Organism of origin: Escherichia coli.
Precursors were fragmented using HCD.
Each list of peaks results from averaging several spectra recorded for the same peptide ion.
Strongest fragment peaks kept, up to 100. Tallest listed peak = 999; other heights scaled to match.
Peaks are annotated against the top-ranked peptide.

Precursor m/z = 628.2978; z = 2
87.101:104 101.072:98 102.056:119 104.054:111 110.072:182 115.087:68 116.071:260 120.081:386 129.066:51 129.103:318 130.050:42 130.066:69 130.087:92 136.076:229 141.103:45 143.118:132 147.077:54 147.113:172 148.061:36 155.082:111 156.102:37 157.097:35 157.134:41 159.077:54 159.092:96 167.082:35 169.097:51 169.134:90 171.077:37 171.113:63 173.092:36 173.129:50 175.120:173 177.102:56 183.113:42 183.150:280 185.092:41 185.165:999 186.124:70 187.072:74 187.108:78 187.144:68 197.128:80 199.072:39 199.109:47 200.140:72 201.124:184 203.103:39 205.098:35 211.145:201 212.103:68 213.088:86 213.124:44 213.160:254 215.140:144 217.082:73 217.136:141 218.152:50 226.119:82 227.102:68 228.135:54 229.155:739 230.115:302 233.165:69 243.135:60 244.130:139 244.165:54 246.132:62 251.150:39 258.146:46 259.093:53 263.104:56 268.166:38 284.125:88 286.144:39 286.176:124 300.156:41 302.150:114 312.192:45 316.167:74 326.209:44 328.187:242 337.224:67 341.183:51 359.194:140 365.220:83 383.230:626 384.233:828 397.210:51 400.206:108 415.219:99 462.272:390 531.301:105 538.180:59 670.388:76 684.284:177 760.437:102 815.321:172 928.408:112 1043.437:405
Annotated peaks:
| m/z | ion |
|---|---|
| 147.113 | y1 +K |
| 218.152 | y2 +A |
| 365.220 | y3 +F |
| 462.272 | y4 +P |
| 684.284 | y5 +C[+119.0041] |
| 815.321 | y6 +M |
| 928.408 | y7 +L |
| 1043.437 | y8 +D |
| 213.160 | b2 +VI |
| 328.187 | b3 +D |
| 129.103 | y1-H2O |
| 130.087 | y1-NH3 |
| 200.140 | y2-H2O |
| 201.124 | y2-NH3 |
| 185.165 | a2 |
| 316.167 | PFA internal |
| 538.180 | C[+119.0041]PFA internal |
| 104.054 | immonium M |
| 120.081 | immonium F |
Best candidate: VIDLMC[+119.0041]PFAK
Est. probability: 0.99
Mods: cysteinylation on C6 | Chemical formula: C55H90N12O15S3 | Monoisotopic mass: 1254.5811 Da | Intensity explained: 33% | Backbone bonds with an ion: 8 of 9 | Source protein: ATP synthase subunit beta (atpD, P0ABB4) | Taxon: Escherichia coli | Residues whose order the peaks leave open: V1-I2